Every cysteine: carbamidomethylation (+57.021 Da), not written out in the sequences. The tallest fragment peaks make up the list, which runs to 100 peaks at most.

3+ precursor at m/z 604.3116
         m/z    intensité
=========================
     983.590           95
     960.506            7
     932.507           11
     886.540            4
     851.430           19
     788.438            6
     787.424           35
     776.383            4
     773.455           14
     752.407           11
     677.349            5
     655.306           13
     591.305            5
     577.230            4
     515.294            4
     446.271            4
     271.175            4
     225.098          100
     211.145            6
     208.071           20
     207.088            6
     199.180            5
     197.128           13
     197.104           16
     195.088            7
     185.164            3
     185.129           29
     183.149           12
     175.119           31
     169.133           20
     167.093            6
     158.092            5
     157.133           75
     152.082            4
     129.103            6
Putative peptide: ALAGDRPAHAPVWFM[Oxidation]R (probable)
Calculated monoisotopic mass: 1809.9097 Da
Error: +1.8 ppm
Intensity explained: 39%
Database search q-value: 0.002
Precursor neutral mass: 1809.913 Da
Order not fixed by the main ion series: A1-L2, A3-A8, H9-A10, P11-V12, W13-M15
Ions assigned:
175.119	y1
655.306	y4
851.430	y6
185.129	b2
752.407	b8
960.506	b10
158.092	y1-NH3
591.305	y4-CH4SO
787.424	y6-CH4SO
157.133	a2
932.507	a10
Apparently also in the isolation window: SHPLLVDSLAR, 2+, precursor 604.34. Ions: b2 225.098, y4 446.271, y7 773.455, y8 886.540, y9 983.590

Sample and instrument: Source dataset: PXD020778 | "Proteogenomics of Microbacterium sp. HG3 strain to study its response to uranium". The sample comes from Microbacterium sp. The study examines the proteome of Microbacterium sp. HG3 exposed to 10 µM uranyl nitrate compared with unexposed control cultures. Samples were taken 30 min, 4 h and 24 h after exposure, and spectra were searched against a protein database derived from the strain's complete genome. Sample conditions: strain: HG3. The enzyme used for digestion was trypsin. For these measurements the instrument was Q Exactive HF.